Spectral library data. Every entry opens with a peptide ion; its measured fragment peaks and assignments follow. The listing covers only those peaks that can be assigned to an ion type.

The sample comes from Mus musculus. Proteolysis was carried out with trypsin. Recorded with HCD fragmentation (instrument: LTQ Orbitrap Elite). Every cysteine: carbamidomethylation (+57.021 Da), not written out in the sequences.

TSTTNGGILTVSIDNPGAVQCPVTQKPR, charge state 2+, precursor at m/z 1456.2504
(175.120,16) [y1]
(272.173,81) [y2]
(400.270,25) [y3]
(602.243,14) [b7-NH3]
(629.373,37) [y5]
(704.361,13) [a8]
(714.338,23) [b8-H2O]
(715.338,23) [b8-NH3]
(732.354,16) [b8]
(825.501,72) [y7]
(828.420,12) [b9-NH3]
(928.484,14) [b10-H2O]
(929.478,15) [b10-NH3]
(985.534,41) [y8]
(1027.551,24) [b11-H2O]
(1028.536,12) [b11-NH3]
(1045.548,15) [b11]
(1113.588,41) [y9]
(1204.161,15) [y23²⁺]
(1212.661,39) [y10]
(1283.720,11) [y11]
(1340.746,10) [y12]
(1437.772,99) [y13]
(1438.768,100) [y13 iso1]
(1447.729,59) [precursor-NH3²⁺]
(1551.821,76) [y14]
(1649.790,11) [y15-NH3]
(1666.856,46) [y15]
(1779.960,13) [y16]
(1866.969,53) [y17]
Match probability: 99%

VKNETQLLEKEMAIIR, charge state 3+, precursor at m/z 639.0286
(175.119,23) [y1]
(228.171,15) [b2]
(288.203,17) [y2]
(472.325,10) [y4]
(603.367,10) [y5]
(606.006,26) [y15³⁺]
(633.344,11) [precursor-NH3³⁺]
(722.913,11) [y12²⁺]
(732.409,32) [y6]
(844.459,100) [y14²⁺]
(860.497,18) [y7]
(908.500,11) [y15²⁺]
(909.491,14) [b8-NH3]
(989.540,21) [y8]
(1102.624,13) [y9]
Match probability: 99%

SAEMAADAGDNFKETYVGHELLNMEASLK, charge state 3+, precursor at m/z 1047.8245
(129.102,20) [y1-H2O]
(131.081,26) [a2]
(147.113,14) [y1]
(159.076,46) [b2]
(260.197,9) [y2]
(261.090,12) [int(EM)]
(288.119,100) [b3]
(332.128,10) [int(AEM)]
(347.229,12) [y3]
(401.150,9) [b4-H2O]
(418.267,17) [y4]
(419.160,25) [b4]
(472.187,17) [b5-H2O]
(490.197,25) [b5]
(547.310,10) [y5]
(561.234,11) [b6]
(642.835,11) [y11²⁺]
(671.347,9) [y12²⁺]
(676.261,10) [b7]
(678.355,11) [y6]
(792.390,18) [y7]
(905.475,14) [y8]
(981.510,9) [y17²⁺]
(1018.561,19) [y9]
(1112.062,23) [y19²⁺]
(1147.599,20) [y10]
(1198.085,36) [y21²⁺]
(1233.599,40) [y22²⁺]
(1291.118,43) [y23²⁺]
(1326.637,47) [y24²⁺]
(1341.684,35) [y12]
(1362.157,36) [y25²⁺]
(1427.680,12) [y26²⁺]
(1440.751,14) [y13]
(1603.806,10) [y14]
(1704.866,9) [y15]
Match probability: 99%

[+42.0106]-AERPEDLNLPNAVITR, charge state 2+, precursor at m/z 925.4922
(175.118,88) [y1]
(259.140,20) [y2-NH3]
(283.140,30) [int(PNA)]
(399.198,43) [b3]
(625.297,22) [b5]
(681.840,19) [b12²⁺]
(740.319,99) [b6]
(770.454,44) [y7]
(804.443,28) [y14²⁺]
(853.407,35) [b7]
(916.969,23) [precursor-NH3²⁺]
(917.466,45) [precursor-NH3²⁺ iso1]
(967.461,18) [b8]
(997.572,18) [y9]
(1052.541,22) [a9]
(1080.534,48) [b9]
(1110.645,100) [y10]
(1225.700,22) [y11]
(1451.791,38) [y13]
(1461.733,21) [b13]
Match probability: 99%